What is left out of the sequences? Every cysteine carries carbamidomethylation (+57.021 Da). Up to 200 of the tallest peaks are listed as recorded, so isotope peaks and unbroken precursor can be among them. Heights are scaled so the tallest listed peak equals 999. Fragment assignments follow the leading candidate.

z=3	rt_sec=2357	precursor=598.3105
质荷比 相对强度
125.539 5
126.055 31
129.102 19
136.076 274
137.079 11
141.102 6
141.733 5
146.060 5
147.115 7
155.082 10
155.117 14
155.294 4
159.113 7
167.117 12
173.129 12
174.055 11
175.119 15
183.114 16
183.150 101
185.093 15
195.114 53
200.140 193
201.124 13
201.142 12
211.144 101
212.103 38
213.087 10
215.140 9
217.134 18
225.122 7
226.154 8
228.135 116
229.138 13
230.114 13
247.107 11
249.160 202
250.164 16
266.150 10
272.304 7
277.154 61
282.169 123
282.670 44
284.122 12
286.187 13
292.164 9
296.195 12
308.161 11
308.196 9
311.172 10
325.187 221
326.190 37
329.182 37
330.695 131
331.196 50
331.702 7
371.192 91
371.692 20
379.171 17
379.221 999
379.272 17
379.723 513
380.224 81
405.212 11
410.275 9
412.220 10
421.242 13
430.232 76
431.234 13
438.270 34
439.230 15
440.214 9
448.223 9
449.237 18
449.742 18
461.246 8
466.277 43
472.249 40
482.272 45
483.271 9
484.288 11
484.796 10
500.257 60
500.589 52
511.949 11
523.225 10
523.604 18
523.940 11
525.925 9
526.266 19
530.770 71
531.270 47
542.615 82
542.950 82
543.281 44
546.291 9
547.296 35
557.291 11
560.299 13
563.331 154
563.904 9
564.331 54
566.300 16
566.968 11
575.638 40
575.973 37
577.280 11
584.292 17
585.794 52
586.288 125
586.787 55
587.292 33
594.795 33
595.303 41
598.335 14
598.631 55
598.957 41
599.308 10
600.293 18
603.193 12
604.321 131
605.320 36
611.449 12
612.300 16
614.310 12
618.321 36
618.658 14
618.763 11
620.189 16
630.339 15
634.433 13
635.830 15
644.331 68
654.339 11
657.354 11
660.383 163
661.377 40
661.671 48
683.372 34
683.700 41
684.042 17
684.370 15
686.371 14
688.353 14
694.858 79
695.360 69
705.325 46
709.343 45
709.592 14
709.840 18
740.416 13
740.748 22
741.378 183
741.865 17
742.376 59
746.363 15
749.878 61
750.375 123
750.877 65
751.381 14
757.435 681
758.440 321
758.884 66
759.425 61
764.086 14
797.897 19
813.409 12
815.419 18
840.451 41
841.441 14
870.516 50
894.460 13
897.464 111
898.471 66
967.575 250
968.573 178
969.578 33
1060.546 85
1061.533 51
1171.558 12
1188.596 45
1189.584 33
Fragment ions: y(2) (286.187); y(3)^2+ (217.134); y(4) (547.296); y(5) (604.321); y(6) (741.378); y(6)^2+ (371.192); y(7) (840.451); y(8) (897.464); y(8)^2+ (449.237); y(9) (1060.546); y(9)^2+ (530.770); y(10) (1188.596); y(10)^2+ (594.795); y(11)^2+ (644.331); y(12)^2+ (694.858); y(13)^2+ (758.884); y(14)^2+ (815.419); b(2) (277.154); b(3) (405.212); b(10) (1189.584); b(10)^2+ (595.303); y(7)-17^2+ (412.220); y(10)-17 (1171.558); y(11)-17^2+ (635.830); y(13)-18^2+ (749.878); y(13)-17^2+ (750.375); b(10)-18^2+ (586.288); a(2) (249.160); internal-QTV-18 (311.172); internal-QTV (329.182); imm(Y) (136.076); imm(Y) iso1 (137.079); a(2) iso1 (250.164); y(6)^2+ iso1 (371.692); y(8)^2+ iso1 (449.742); y(9)^2+ iso1 (531.270); b(10)-18^2+ iso1 (586.787); b(10)-18^2+ iso2 (587.292); y(5) iso1 (605.320); y(12)^2+ iso1 (695.360); y(6) iso1 (742.376); y(13)-17^2+ iso1 (750.877); y(13)-17^2+ iso2 (751.381); y(8) iso1 (898.471)
Leading candidate: YLQTVQYGVHGNFPR[Methyl] (99%)
Chemical formula: C83H121N23O22
Error: +2.2 ppm
Intensity explained: 27%
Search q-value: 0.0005
Source protein: Helicase-like transcription factor (HLTF, Q14527)
Position in protein: 13-27
Organism: Homo sapiens
Precursor neutral mass: 1791.910 Da
Stretches of unproven order: P14-R15

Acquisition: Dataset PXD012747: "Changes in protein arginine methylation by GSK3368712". Organism of origin: Homo sapiens. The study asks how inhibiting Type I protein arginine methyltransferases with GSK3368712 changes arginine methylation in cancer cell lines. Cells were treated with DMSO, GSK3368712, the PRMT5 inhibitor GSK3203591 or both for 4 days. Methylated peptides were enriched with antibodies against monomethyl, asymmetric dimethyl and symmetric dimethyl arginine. Digested with trypsin. The peptide ions were fragmented by HCD.